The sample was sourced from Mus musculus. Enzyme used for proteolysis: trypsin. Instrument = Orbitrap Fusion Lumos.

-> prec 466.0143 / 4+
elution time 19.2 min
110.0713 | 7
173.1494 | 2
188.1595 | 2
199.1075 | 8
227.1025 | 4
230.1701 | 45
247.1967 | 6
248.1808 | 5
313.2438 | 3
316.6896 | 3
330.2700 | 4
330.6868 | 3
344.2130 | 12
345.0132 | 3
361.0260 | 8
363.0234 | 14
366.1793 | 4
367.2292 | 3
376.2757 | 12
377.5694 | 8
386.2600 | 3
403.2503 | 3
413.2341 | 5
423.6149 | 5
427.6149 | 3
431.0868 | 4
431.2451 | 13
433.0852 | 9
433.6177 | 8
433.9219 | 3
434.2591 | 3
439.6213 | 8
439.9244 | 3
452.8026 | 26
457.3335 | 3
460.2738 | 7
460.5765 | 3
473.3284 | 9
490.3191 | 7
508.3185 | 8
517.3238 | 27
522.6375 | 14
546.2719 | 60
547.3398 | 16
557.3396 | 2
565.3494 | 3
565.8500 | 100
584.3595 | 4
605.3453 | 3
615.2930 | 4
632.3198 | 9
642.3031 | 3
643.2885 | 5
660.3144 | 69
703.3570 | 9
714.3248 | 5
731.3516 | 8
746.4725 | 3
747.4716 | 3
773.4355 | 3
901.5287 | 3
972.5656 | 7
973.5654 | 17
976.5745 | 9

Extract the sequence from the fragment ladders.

The uncharged mass of the precursor at m/z 466.0143 (4+) is 1860.028 Da.

y series from the C-terminal end, starting value H2O + H+ (19.018):
y1 376.2757: +357.2579 = K(+229.16)
y2 490.3191: +114.0434 = N
y3 547.3398: +57.0207 = G
Last y ion to MH+: 1313.70 = an unresolved gap

Reading from the N-terminal end, the b series starts at a proton (1.007):
b1 344.2130: +343.2057 = N with the terminal +229.16
b2 431.2451: +87.0321 = S
b3 546.2719: +115.0268 = D
b4 660.3144: +114.0425 = N
b5 731.3516: +71.0372 = A

The complement of y 547.3398 lies 583.35 from b 731.3516: an unresolved gap

Reading, N- to C-terminus: [+229.1629]-NSDNA{583.35}GNK[+229.1629] (unresolved stretches are given as masses).

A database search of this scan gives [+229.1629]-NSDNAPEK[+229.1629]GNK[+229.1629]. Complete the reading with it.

PEK[+229.1629] weighs 583.353, for the gap of 583.35.
The whole peptide comes to 1860.031 Da, against 1860.028 measured.

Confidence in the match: 99%
Interpreted peaks: 199.1075 (internal PE-CO), 227.1025 (internal PE), 230.1701 (cleaved tag), 344.2130 (b1), 376.2757 (y1), 377.5694 (y6+++), 403.2503 (a2), 413.2341 (b2-H2O), 431.2451 (b2), 452.8026 (y4++), 490.3191 (y2), 508.3185 (y5-H2O++), 517.3238 (y5++), 546.2719 (b3), 547.3398 (y3), 557.3396 (y6-NH3++), 565.8500 (y6++), 584.3595 (internal PEK[+229.1629]), 632.3198 (a4), 642.3031 (b4-H2O), 643.2885 (b4-NH3), 660.3144 (b4), 703.3570 (a5), 714.3248 (b5-NH3), 731.3516 (b5)